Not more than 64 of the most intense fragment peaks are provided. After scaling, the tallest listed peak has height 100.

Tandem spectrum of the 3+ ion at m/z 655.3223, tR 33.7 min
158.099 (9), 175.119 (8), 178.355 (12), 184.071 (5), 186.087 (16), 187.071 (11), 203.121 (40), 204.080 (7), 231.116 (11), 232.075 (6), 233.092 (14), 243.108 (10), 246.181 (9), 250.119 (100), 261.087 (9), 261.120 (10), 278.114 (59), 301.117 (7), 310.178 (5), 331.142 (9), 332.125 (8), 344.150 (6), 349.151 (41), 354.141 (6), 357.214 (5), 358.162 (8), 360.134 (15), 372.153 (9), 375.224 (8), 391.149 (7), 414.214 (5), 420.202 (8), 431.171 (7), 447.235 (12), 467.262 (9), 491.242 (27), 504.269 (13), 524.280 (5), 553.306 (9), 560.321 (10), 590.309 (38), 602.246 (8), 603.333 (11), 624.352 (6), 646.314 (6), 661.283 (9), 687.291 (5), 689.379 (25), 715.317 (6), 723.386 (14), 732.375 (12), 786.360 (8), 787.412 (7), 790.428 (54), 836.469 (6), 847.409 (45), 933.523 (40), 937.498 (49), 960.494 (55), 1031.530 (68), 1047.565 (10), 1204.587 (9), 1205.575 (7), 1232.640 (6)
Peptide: MVC(cam)AQAANANPLYLHYK
Estimated confidence: 0.99
Alternatives: nothing close
Formula: C87H134N24O24S2
Calculated monoisotopic mass: 1962.9444 Da
Error: +0.3 ppm
Explained intensity: 17%
Interpreted peaks: y2 310.18, y3 447.24, y4 560.32, y5 723.39, y6 836.47, y7 933.52, y7++ 467.26, y8 1047.57, y10 1232.64, y14++ 787.41, b2 231.12, b3 391.15, b6 661.28, a2 203.12

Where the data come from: The origin of the sample is Arabidopsis thaliana. The sample: material: whole seedlings; time: 11 days old. The sample was digested using trypsin. Measured on Orbitrap Fusion Lumos (HCD).